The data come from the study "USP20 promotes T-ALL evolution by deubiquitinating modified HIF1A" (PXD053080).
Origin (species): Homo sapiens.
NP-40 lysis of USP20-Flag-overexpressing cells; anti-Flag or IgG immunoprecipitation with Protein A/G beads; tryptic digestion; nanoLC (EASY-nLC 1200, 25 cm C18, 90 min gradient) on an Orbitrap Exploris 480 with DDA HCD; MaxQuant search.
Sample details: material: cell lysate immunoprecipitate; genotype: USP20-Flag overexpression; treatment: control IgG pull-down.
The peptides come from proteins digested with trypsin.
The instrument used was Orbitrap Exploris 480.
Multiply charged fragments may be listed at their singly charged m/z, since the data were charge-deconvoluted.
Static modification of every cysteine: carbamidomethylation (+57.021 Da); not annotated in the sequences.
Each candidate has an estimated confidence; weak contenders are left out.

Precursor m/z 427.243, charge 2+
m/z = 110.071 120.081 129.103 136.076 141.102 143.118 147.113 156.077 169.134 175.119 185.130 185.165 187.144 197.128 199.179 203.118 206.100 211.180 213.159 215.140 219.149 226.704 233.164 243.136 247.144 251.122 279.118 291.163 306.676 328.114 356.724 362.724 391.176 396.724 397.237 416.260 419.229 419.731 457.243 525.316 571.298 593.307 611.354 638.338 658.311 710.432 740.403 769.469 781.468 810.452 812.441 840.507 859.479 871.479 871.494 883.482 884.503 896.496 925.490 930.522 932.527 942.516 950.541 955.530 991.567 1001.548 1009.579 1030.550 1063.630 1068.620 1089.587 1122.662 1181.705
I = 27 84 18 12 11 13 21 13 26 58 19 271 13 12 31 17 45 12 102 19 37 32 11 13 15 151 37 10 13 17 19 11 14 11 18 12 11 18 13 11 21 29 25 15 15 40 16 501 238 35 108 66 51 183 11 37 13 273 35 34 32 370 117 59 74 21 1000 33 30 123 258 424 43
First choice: unknown